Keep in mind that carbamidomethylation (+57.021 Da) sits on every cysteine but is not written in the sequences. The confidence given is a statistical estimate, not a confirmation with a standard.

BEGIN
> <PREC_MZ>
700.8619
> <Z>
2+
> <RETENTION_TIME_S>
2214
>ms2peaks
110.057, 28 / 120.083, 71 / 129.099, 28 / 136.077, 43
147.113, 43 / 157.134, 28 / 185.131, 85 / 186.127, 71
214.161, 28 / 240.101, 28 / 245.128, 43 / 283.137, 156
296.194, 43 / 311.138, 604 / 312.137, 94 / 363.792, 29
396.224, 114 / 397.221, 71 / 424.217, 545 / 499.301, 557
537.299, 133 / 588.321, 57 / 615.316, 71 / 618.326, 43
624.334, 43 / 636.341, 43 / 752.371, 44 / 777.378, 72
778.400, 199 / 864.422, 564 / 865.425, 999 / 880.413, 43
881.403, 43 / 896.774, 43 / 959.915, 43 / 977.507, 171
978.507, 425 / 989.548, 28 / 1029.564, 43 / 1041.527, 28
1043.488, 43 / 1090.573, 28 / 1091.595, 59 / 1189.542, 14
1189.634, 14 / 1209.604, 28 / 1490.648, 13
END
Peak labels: 499.30: y4 | 777.38: y6 | 864.42: y7 | 977.51: y8 | 1090.57: y9 | 240.10: b3 | 311.14: b4 | 424.22: b5 | 537.30: b6 | 624.33: b7 | 636.34: y12-H2O++ | 396.22: a5 | 136.08: imm. Y
Rank 1: (pyro)-QAGALLSYDPNLR (99%)
Mods: cyclisation to pyroglutamate on the N-terminus
Molecular formula: C62H97N17O20
Precursor mass error: -0.2 ppm
Protein match: fructokinase (CEY00_Acc00297, A0A2R6S0S8)
Organism: Actinidia chinensis
Measured neutral mass: 1399.709 Da
Order not fixed by the main ion series: Q1-G3, Y8-D9, P10-R13

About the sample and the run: The sample is from Actinidia chinensis. Experimental condition: material: extracellular vesicles from pollen; treatment: germinated pollen; medium: germination medium (10% sucrose, boric acid, calcium nitrate). Enzyme: trypsin. Measured on TripleTOF 6600.